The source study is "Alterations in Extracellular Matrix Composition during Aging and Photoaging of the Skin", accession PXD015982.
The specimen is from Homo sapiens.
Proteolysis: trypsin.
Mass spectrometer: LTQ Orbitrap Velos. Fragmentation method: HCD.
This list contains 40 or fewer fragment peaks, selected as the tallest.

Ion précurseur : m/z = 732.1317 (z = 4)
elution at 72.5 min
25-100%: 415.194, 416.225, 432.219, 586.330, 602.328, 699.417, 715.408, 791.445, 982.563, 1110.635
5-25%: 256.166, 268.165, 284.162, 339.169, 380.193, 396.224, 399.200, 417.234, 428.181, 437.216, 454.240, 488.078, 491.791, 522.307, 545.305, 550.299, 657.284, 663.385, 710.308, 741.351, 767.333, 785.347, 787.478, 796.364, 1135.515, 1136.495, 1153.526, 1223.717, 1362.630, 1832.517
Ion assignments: y4 432.219; y5 +L 545.305; y6 +G 602.328; y7 +L 715.408; y10 +PGI 982.563; y10²⁺ 491.791; y12 +GA 1110.635; y13 +L 1223.717; b5 428.181; b8 +AGT 657.284; b10 +AG 785.347; b14 1153.526; y4-NH3 415.194; b9-H2O 710.308; b10-H2O 767.333; b14-H2O 1135.515; int. PGI 268.165; int. GLP[+15.9949] 284.162; int. AGPP[+15.9949] 339.169; int. PGPQ 380.193; int. PQGL 396.224; int. PGPQG 437.216; int. PGPQGL 550.299
Peptide: GPSGEAGTAGPP[+15.9949]GTPGPQGLLGAPGILGLP[+15.9949]GSR [less likely]